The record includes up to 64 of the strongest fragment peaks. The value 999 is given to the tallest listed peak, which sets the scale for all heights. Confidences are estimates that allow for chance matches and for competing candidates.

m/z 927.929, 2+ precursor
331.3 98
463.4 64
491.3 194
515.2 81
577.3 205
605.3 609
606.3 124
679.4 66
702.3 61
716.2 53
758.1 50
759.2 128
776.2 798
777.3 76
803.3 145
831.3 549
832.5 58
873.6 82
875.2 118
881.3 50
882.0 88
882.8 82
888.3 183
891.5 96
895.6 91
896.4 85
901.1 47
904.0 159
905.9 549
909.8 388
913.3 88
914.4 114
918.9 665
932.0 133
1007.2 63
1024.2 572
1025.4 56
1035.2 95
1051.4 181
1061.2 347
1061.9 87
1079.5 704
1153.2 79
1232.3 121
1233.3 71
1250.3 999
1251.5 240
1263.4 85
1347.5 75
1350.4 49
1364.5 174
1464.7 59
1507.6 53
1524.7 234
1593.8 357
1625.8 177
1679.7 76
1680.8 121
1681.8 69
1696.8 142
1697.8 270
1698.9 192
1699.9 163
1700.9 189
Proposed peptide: [TMT6plex]-TC[Carbamidomethyl]NPETFPSSNESR
Probability correct: 0.99
Alternative assignments: none close
Modified residues: a TMT 6/10/11-plex tag on the N-terminus and carbamidomethylation on C2
Chemical formula: C73[13C]4H120N21[15N]O29S
Monoisotopic mass: 1853.8417 Da
Bonds covered: 12 of 13
Source protein: Choline transporter-like protein 2 (SLC44A2, Q8IWA5)
Precursor neutral mass: 1853.843 Da
Peaks accounted for: y11 (1250.3) | y7 (776.2) | b7 (1079.5) | prec-H2O++ (918.9) | b3 (605.3) | y9 (1024.2) | b5 (831.3) | b12 (1593.8) | y11 M+1 (1251.5) | y13 (1524.7) | a3 or y10++ (577.3) | b2 (491.3) | a7 (1051.4) | y12 (1364.5) | a5 (803.3) | y7-NH3 (759.2) | b3 M+1 (606.3) | b13 (1680.8) | b6-H2O (914.4) | b1 (331.3) | b9 (1263.4) | y10 (1153.2) | y7 M+1 (777.3) | y12-NH3 (1347.5) | b13 M+1 (1681.8) | y6 (679.4) | a2 (463.4) | y9-NH3 (1007.2) | b4 (702.3) | b11 (1464.7) | b5 M+1 (832.5) | y9 M+1 (1025.4) | y13-NH3 (1507.6) | y7-H2O (758.1) | b10 (1350.4)

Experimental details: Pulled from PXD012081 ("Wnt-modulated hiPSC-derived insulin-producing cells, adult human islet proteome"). The sample analysed here came from Homo sapiens. The study tests whether modulating Wnt signalling (WNT3A, WNT4, WNT5A, WNT5B, WNT5A plus WNT5B, or the tankyrase inhibitor G007-LK) helps hiPSC-derived stage 7 insulin-producing cells mature toward adult human islets. Cells from three hiPSC lines at stages S6, S7 day 7, S7 day 14 and Wnt-modulated S7 cells, together with pooled adult human islets, were compared by TMT 11-plex global proteomics. Each LC-MS run is one basic-pH fraction of a multiplexed pool, so each run holds all conditions. Cells and islets lysed, FASP digestion, TMT 11-plex labelling, offline basic pH reversed-phase fractionation into 12 fractions; nanoLC (Accucore C18, 2.5 h gradient) on Orbitrap Fusion with multi-notch SPS-MS3 quantification. Sample conditions: run type: fraction series; material: hiPSC-derived pancreatic endocrine cells and adult pancreatic islets (mixed in TMT pool); extract: basic pH reversed-phase peptide fraction. Protease: trypsin. Data were collected with CID fragmentation on Orbitrap Fusion. Fragment masses are of low resolution, good to about 0.5 m/z.